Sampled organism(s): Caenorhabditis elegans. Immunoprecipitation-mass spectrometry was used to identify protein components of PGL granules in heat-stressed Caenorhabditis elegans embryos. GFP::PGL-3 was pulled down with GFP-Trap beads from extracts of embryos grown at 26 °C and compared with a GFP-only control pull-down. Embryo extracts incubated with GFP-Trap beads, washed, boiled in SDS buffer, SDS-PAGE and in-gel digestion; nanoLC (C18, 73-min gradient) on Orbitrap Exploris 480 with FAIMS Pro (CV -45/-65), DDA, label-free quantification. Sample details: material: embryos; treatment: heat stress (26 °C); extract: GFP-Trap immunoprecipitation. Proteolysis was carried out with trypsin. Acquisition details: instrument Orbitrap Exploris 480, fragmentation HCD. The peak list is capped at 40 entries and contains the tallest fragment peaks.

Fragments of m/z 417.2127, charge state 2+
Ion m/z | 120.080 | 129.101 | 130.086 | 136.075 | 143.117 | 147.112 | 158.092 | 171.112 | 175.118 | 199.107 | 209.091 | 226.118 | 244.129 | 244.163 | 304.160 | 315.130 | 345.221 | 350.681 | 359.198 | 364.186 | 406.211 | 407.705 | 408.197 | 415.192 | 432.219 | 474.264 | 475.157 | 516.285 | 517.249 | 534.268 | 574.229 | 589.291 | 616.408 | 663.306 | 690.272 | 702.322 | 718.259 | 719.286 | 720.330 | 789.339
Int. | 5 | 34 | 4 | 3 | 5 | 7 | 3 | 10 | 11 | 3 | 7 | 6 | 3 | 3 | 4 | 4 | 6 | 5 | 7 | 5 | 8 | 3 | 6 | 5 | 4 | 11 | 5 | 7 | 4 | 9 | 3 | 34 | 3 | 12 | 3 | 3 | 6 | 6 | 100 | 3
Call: LGEQC(cam)VK (0.50); alternatively IGEQC(cam)VK (0.50)
The sequence fits with Ile and with Leu.
Precursor neutral mass: 832.411 Da
Marked peaks (first sequence): [(129.101, "y1-18"), (130.086, "y1-17"), (143.117, "a2"), (147.112, "y1"), (171.112, "b2"), (315.130, "internal-GEQ"), (406.211, "y3"), (475.157, "internal-GEQC(cam)"), (534.268, "y4"), (663.306, "y5"), (702.322, "y6-18"), (720.330, "y6")]